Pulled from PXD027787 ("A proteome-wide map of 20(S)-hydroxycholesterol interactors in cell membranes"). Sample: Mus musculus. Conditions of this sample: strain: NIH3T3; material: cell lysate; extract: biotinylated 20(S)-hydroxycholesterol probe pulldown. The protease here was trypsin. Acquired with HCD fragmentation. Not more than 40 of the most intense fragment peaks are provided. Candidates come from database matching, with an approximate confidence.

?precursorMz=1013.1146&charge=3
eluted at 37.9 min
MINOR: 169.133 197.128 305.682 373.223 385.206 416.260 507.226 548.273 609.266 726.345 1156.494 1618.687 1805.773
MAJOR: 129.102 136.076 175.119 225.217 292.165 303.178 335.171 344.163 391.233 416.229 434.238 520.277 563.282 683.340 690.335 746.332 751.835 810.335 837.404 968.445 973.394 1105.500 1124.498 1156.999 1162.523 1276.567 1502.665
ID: [+43.0058]-YKVEYPVM[+15.9949]YSTDPENGHMFNC[+57.0215]IQR, favoured
Precursor neutral mass: 3036.322 Da
Annotation: 175.119 y1, 303.178 y2, 416.260 y3, 690.335 y5, 837.404 y6, 968.445 y7, 1105.500 y8, 1162.523 y9, 1276.567 y10, 1502.665 y12, 751.835 y12^2+, 1805.773 y15, 1156.494 y19^2+, 335.171 b2, 434.238 b3, 563.282 b4, 726.345 b5, 1124.498 y19-64^2+, 416.229 b3-18, 169.133 PV-28 internal, 197.128 PV internal, 344.163 PVM[+15.9949] internal, 507.226 YPVM[+15.9949] internal, 520.277 KVEY internal, 136.076 imm(Y), 1156.999 y19^2+ M+1